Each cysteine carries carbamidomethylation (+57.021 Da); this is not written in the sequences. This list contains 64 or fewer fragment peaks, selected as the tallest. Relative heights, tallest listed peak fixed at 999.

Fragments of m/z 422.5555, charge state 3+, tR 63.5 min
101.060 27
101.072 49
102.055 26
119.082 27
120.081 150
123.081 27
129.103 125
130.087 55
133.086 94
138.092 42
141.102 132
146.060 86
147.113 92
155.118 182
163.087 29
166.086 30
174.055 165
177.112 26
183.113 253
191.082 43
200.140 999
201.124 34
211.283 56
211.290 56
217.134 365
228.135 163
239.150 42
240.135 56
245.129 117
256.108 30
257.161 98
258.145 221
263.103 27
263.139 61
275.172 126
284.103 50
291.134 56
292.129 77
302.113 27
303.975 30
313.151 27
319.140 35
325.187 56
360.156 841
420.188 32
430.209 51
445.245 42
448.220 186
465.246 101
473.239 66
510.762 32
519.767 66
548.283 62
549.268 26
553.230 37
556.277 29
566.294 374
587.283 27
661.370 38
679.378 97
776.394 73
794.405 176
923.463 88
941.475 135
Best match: NLPFDLTW(+3.99)QK (prob. 90%)
Mods: oxidation to kynurenine on W8 | Formula: C59H88N14O17 | Calculated monoisotopic mass: 1264.6452 Da | Error: -0.4 ppm | Explained intensity: 74% | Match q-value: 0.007 | Neutral mass: 1264.645 Da
Peaks accounted for: a2 (200.140) | internal PFD (360.156) | y4 (566.294) | internal PF-CO (217.134) | y2-NH3 (258.145) | y3-NH3 (448.220) | y6 (794.405) | b2 (228.135) | immonium F (120.081) | y7 (941.475) | y2 (275.172) | y1-H2O (129.103) | internal PF (245.129) | y3 (465.246) | y2-H2O (257.161) | y5 (679.378) | y1 (147.113) | y7-H2O (923.463) | internal TW(+3.99) (292.129) | y6-H2O (776.394) | y8^2+ (519.767) | internal LPFD (473.239) | y4-H2O (548.283) | b3 (325.187) | y1-NH3 (130.087) | immonium Q (101.072) | y2^2+ (138.092) | y5-H2O (661.370) | internal W(+3.99)Q (319.140) | internal TW(+3.99)Q (420.188) | y8-H2O^2+ (510.762) | internal FD (263.103) | b5 (587.283) | y4-NH3 (549.268)

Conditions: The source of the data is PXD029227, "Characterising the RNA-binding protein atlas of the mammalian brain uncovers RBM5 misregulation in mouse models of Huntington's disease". The material is from Mus musculus. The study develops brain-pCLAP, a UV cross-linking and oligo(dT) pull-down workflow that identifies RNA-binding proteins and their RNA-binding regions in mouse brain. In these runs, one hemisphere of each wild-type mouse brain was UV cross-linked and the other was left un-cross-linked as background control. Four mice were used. The proteins had been digested by trypsin. MS2 fragmentation method: HCD.